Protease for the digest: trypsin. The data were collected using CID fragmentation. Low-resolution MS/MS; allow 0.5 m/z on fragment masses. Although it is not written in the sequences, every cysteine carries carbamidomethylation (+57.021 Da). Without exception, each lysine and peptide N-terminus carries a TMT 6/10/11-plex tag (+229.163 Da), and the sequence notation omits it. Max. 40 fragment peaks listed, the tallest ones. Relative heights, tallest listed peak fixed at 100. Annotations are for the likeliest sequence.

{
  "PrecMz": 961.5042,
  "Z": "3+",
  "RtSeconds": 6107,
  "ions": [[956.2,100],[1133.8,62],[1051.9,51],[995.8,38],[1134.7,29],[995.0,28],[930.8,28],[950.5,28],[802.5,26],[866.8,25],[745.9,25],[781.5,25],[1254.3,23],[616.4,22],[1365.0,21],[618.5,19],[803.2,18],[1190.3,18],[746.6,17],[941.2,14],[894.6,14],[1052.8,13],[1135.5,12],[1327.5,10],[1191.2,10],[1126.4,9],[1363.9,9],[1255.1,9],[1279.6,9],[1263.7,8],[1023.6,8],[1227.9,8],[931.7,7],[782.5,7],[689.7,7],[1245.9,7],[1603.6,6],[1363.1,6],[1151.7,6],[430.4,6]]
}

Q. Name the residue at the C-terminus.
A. K = lysine.

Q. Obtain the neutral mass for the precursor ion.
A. Neutral mass: 2881.491 Da; formula: (m/z − 1.00728) × 3.

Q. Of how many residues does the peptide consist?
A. Residue count: 20.

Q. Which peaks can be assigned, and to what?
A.
- 618.5: y3+ +NQK
- 781.5: y4+ +Y
- 894.6: y5+ +L
- 1023.6: y6+ +E
- 1151.7: y7+ +Q
- 1279.6: y8+ +Q
- 430.4: b2+ +AE
- 616.4: b4+ +AD
- 689.7: b10++
- 745.9: b11++ +L
- 802.5: b12++ +I
- 866.8: b13++ +Q
- 930.8: b14++ +Q
- 995.0: b15++ +E
- 1051.9: b16++ +L
- 1190.3: b18++ +YN
- 1254.3: b19++ +Q
- 782.5: y4+ iso1

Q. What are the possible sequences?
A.
#1 AEADREYQQGLIQQELYNQK: secure

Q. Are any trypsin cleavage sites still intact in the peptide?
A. Cleavage was missed after R5, for a total of 1.

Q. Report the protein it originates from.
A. Cilia- and flagella-associated protein 53 (LOC115592680, A0A671VIC8), residues 463 to 482 (other genes whose proteins hold it: 1).